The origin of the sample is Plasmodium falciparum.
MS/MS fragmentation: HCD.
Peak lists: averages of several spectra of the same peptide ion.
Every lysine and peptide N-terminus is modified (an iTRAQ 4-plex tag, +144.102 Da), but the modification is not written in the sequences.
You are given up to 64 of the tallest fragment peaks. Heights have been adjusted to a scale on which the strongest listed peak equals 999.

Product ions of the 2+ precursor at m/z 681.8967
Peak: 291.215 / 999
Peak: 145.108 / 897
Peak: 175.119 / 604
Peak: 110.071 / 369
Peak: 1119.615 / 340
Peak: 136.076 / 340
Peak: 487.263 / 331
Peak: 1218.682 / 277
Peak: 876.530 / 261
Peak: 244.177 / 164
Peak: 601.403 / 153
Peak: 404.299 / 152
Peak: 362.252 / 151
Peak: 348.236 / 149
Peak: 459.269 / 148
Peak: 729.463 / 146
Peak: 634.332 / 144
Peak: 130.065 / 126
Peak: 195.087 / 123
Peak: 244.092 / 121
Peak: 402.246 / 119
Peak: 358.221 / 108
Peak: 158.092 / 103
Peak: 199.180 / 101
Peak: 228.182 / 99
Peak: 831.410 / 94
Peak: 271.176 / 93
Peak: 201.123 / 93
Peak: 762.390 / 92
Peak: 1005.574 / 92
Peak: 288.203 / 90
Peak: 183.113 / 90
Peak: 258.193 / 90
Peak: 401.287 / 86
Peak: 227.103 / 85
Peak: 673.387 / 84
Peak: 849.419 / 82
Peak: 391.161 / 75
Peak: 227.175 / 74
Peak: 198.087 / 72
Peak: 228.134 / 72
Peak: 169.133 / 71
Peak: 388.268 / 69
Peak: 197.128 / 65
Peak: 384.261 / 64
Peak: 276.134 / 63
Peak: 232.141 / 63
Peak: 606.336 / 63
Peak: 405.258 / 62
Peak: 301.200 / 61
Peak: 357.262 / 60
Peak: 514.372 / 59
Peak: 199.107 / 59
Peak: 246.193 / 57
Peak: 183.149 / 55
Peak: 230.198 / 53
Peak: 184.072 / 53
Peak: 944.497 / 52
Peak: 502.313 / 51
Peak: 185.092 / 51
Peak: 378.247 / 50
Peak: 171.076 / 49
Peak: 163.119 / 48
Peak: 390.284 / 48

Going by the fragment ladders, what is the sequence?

Neutral mass 1361.779 Da (precursor m/z 681.8967, 2+).

y ladder (C-terminus first), start = water + proton (19.018):
y1 175.119: +156.101 = R
y2 288.203: +113.084 = L/I
y3 401.287: +113.084 = L/I
y4 514.372: +113.085 = L/I
y5 601.403: +87.031 = S
y6 729.463: +128.060 = Q
y7 876.530: +147.067 = F
y8 1005.574: +129.044 = E
y9 1119.615: +114.041 = N
From the last y ion to the whole peptide (MH+): 243.17 = V with the terminal +144.10

For the b series, read from the N-terminus and start from a proton (1.007):
b1 244.177: +243.170 = V with the terminal +144.10
b2 358.221: +114.044 = N
b3 487.263: +129.042 = E
b4 634.332: +147.069 = F
b5 762.390: +128.058 = Q
b6 849.419: +87.029 = S

VNEFQSILIR is the matched peptide, and its calculated mass is 1361.779 Da. These steps cannot tell L from I.

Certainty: secure, 99%
Peak identities: tag ion 145.108 | y1-NH3 158.092 | y1 175.119 | b1 244.177 | y2-NH3 271.176 | y2 288.203 | b2 358.221 | y3-NH3 384.261 | internal NEF 391.161 | y3 401.287 | a3 459.269 | b3 487.263 | y4 514.372 | y5 601.403 | a4 606.336 | b4 634.332 | p-NH3^2+ 673.387 | y6 729.463 | b5 762.390 | b6-H2O 831.410 | b6 849.419 | y7 876.530 | b7-H2O 944.497 | y8 1005.574 | y9 1119.615